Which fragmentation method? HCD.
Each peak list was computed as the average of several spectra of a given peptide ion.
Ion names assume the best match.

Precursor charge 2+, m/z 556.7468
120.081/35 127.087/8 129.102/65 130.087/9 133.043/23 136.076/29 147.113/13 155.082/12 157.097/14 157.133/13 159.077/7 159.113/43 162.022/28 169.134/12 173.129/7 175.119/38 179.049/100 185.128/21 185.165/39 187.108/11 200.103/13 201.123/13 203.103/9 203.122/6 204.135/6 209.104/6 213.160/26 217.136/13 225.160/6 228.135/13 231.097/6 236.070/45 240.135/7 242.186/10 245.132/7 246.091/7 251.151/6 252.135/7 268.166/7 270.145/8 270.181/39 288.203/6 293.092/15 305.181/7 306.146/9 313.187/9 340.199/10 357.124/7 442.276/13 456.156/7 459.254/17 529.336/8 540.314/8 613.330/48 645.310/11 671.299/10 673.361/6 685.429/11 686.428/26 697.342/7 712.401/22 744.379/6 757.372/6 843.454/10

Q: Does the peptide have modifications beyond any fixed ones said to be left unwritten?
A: Yes, the peptide has carbamidomethylation on C10.

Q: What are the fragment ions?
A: 179.049 -> y1, 236.070 -> y2, 293.092 -> y3, 456.156 -> y4, 213.160 -> b2, 185.165 -> a2, 313.187 -> LAQ internal, 133.043 -> immonium C(cam), 136.076 -> immonium Y

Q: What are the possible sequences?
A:
- VLAQMNYGGC(+57.02)	0.99

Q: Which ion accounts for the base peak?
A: m/z 179.049 represents y1, namely the last residue (C), charge 1+.